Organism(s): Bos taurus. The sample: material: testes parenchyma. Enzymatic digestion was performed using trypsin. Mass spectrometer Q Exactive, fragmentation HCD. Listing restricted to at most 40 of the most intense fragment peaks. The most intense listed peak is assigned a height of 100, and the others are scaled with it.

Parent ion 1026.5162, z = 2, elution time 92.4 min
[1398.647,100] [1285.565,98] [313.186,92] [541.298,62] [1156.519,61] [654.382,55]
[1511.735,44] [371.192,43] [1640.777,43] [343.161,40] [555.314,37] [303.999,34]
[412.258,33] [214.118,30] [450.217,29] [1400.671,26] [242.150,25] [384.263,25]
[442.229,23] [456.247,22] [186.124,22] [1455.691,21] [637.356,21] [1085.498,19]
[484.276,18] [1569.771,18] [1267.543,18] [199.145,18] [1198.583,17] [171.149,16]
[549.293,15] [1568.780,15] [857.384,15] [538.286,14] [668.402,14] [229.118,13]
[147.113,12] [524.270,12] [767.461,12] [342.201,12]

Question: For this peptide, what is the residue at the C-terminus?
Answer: Residue: lysine (K).

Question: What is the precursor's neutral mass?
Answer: Neutral mass: 2051.018 Da; formula: (m/z − 1.00728) × 2.

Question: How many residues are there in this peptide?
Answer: A total of 18 residues.

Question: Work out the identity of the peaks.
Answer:
mz,ion
1398.647,y_12
1285.565,y_11
313.186,b_3
541.298,b_5
1156.519,y_10
654.382,b_6
1511.735,y_13
1640.777,y_14
343.161,internal NVE
412.258,b_4
214.118,internal VN
450.217,y_4
384.263,a_4
442.229,internal VNVE
456.247,internal NVEI
186.124,internal VN-CO
637.356,b_6-NH3
1267.543,y_11-H2O
199.145,b_2
171.149,a_2
549.293,y_5
229.118,internal VE
147.113,y_1
524.270,b_5-NH3
767.461,b_7
342.201,internal VEI

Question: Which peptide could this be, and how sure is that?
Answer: VVNVEIIEEPMSYVSSEK
Estimated probability: 0.99

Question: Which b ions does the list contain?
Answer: b2, b3, b4, b5, b6 and b7.

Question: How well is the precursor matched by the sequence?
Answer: The calculated m/z comes out at 1026.5139, for an error of +2.2 ppm.